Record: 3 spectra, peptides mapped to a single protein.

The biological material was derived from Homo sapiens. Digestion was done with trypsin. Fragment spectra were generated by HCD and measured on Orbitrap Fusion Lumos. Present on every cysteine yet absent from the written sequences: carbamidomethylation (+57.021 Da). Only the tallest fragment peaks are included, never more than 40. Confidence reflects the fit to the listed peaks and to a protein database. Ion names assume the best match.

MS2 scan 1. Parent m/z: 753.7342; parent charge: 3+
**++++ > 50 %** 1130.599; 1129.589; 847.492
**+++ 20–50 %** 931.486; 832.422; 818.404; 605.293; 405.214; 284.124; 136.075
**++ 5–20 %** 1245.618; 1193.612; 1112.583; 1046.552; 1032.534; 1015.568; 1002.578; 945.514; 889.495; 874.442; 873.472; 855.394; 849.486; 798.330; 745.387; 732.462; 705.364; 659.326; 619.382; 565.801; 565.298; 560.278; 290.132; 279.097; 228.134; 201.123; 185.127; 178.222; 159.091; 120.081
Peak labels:
ion	m/z
y1	185.127
y3	405.214
y5	605.293
y7	818.404
y8	931.486
y9	1032.534
y10	1129.589
y10^2+	565.298
b5	619.382
b6	732.462
b7	847.492
b9	1015.568
b10	1130.599
b10^2+	565.801
b10-H2O	1112.583
internal LN	228.134
internal DPA	284.124
immonium Y	136.075
Proposed peptides:
1) ER(+10.01)PIILDPADPTLNVAEGYR(+10.01) (prob. 0.99)

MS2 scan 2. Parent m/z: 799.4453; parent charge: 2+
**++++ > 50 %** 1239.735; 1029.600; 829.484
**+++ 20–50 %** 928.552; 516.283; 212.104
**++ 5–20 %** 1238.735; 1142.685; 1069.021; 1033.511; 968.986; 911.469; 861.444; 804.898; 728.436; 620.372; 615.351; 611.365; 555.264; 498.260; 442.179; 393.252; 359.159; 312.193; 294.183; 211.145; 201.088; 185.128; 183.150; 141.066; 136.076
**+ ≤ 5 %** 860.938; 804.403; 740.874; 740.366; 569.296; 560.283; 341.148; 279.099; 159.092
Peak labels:
ion	m/z
y1	185.128
y4	516.283
y5	615.351
y6	728.436
y7	829.484
y8	928.552
y9	1029.600
y10	1142.685
y11	1239.735
y11^2+	620.372
b4	359.159
b6	569.296
y11-H2O^2+	611.365
b2-H2O	141.066
b3-H2O	212.104
b4-H2O	341.148
internal PI-CO	183.150
internal AE	201.088
internal PI	211.145
internal PIT-H2O	294.183
internal PIT	312.193
immonium Y	136.076
Proposed peptides:
1) GTAEPITVTIVPAYR(+10.01) (prob. 0.99)

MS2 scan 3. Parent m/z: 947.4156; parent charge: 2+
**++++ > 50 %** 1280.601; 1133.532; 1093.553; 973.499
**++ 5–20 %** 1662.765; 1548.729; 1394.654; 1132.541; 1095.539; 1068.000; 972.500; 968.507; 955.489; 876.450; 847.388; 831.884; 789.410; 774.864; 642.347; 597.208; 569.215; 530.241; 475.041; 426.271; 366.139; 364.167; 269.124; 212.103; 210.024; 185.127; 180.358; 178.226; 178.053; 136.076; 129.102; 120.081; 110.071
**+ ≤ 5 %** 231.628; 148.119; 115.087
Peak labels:
ion	m/z
y1	185.127
y3	426.271
y5	642.347
y6	789.410
y7	876.450
y8	973.499
y9	1133.532
y10	1280.601
y11	1394.654
y13	1548.729
y13^2+	774.864
y15	1662.765
y15^2+	831.884
y8-H2O	955.489
b7-NH3	597.208
internal GGP	212.103
internal PGN	269.124
immonium F	120.081
Proposed peptides:
1) ACGGPGNFCPSFSELQR(+10.01) (prob. 0.99)

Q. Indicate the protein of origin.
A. 2'-5'-oligoadenylate synthase-like protein (OASL, Q15646).

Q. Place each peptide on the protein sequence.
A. GTAEPITVTIVPAYR (144-158), ACGGPGNFCPSFSELQR (180-196), ERPIILDPADPTLNVAEGYR (299-318).

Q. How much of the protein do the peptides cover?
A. The peptides cover 52 of the 514 residues, i.e. 10%.